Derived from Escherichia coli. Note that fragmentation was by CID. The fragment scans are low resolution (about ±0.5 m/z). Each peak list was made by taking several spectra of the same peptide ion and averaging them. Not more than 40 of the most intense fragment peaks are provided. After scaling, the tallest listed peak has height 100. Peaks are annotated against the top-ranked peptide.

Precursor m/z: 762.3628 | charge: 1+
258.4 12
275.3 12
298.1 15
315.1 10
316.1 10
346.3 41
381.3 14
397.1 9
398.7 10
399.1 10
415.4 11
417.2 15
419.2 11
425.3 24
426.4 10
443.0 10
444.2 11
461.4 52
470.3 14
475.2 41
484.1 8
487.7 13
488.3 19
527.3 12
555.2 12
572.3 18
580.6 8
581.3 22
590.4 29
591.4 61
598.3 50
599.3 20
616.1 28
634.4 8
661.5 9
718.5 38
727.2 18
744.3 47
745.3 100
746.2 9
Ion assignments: y_2 (275.3), y_3 (346.3), y_4 (461.4), y_5 (590.4), y_6 (661.5), b_4 (417.2), b_5 (488.3), b_5-H2O (470.3), b_6-H2O (598.3), precursor-H2O (744.3), b_6-H2O 13C (599.3)
Candidate: TAEDAQK - 99%
Modifications: none | Formula: C30H51N9O14 | Theoretical neutral mass: 761.3555 Da | Share of listed intensity explained: 36% | From protein: Deoxyribose-phosphate aldolase (deoC, P0A6L0) | Protein positions: 208-214 | Organism: Escherichia coli | Order taken from the database: Q6-K7